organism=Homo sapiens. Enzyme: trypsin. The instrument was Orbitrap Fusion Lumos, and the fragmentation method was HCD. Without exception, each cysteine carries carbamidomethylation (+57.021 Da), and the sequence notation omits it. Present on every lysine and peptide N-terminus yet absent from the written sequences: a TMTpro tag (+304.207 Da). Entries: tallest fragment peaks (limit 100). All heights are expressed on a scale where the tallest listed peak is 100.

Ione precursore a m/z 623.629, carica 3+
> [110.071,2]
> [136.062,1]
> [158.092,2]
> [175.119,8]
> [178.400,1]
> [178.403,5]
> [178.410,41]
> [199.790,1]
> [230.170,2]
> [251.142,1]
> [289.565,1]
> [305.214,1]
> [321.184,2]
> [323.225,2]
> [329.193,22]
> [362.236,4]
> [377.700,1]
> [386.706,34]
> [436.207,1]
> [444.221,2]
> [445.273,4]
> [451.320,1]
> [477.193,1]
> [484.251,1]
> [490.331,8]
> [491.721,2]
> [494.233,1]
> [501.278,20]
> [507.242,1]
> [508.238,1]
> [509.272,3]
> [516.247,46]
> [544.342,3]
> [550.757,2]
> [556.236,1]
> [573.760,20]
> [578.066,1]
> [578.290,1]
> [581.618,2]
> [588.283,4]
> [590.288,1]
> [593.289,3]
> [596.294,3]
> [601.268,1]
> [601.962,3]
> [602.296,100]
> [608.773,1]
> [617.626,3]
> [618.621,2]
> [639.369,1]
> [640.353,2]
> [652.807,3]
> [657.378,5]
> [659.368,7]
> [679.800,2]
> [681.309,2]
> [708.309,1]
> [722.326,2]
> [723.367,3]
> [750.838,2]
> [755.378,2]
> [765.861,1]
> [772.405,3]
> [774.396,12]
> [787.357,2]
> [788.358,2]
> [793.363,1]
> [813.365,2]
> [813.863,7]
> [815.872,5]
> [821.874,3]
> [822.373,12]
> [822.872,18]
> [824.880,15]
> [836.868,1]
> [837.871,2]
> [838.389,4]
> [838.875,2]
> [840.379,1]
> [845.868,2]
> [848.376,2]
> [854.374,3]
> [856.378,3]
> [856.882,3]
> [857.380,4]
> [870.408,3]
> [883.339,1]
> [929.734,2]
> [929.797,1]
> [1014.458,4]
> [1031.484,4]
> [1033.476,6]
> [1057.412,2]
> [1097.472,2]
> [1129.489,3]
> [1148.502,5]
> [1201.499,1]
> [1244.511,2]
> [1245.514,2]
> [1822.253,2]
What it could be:
1. GM[Oxidation]VDDGSDDRPAGTR (secure, 99%)
Chemical formula: C67[13C]7H122N22[15N]2O30S
Matched intensity: 62%
Backbone bonds with an ion: 9 of 14
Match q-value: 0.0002
From protein: PDZ and LIM domain protein 3 (PDLIM3, Q53GG5)
Protein positions: 258-272
Protein's organism: Homo sapiens
Observed mass: 1867.865 Da
Termini: one end was not made by the enzyme
Annotated peaks:
y1-NH3 158.092
y1 175.119
y5++ 251.142
intact tag 305.214
y6++ 329.193
b1 362.236
y7-H2O++ 377.700
y7++ 386.706
y8++ 444.221
b2-CH4SO 445.273
y5-NH3 484.251
y5 501.278
y10-H2O++ 507.242
b2 509.272
y10++ 516.247
b3-CH4SO 544.342
y11++ 573.760
precursor-CH4SO+++ 602.296
precursor-H2O+++ 617.626
y6-H2O 639.369
y6-NH3 640.353
y6 657.378
b4-CH4SO 659.368
b4 723.367
y7-NH3 755.378
y7 772.405
b5-CH4SO 774.396
b13-H2O++ 788.358
b5 838.389
b14-H2O++ 838.875
y8-NH3 870.408
y10-NH3 1014.458
y10 1031.484
b8-CH4SO 1033.476
b8 1097.472
y11-NH3 1129.489
b9-CH4SO 1148.502
y12-NH3 1244.511
y12-NH3 isotope 1245.514